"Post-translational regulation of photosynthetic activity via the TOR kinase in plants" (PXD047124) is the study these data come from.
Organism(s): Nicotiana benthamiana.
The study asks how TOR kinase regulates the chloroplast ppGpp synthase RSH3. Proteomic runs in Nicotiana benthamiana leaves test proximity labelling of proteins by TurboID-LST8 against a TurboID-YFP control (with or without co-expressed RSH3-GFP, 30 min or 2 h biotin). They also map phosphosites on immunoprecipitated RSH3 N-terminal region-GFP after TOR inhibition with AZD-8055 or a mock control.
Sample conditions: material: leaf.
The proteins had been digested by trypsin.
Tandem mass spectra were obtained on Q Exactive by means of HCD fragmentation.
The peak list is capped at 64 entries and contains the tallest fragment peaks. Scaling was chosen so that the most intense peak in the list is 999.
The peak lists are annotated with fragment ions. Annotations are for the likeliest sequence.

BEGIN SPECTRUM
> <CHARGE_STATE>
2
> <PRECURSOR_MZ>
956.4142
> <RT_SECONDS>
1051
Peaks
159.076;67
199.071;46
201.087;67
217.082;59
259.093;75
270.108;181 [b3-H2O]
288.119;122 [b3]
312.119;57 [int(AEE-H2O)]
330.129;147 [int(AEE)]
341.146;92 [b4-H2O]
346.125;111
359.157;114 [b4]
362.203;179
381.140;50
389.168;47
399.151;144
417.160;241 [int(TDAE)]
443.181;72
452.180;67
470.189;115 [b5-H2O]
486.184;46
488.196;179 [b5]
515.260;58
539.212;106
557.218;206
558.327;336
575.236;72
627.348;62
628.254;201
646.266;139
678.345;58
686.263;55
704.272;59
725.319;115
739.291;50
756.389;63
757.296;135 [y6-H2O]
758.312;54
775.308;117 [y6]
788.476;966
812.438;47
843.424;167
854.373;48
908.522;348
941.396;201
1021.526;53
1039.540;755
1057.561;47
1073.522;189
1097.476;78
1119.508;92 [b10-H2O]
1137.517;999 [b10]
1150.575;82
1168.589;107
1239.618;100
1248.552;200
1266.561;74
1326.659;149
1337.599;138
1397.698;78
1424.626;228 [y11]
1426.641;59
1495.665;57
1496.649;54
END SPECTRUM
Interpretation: ATDAEELYMIHTDC(+57.02)SR
Probability: 90%
Elemental formula: C78H122N22O30S2
Precursor mass error: -0.0 ppm
Intensity explained: 30%
Cleavages seen: 4 of 15
From protein: Uncharacterized protein LOC104247280 (LOC104247280, A0A1U7YEI2)
Protein positions: 185-200
Order taken from the database: A1-D3, E6-I10, H11-R16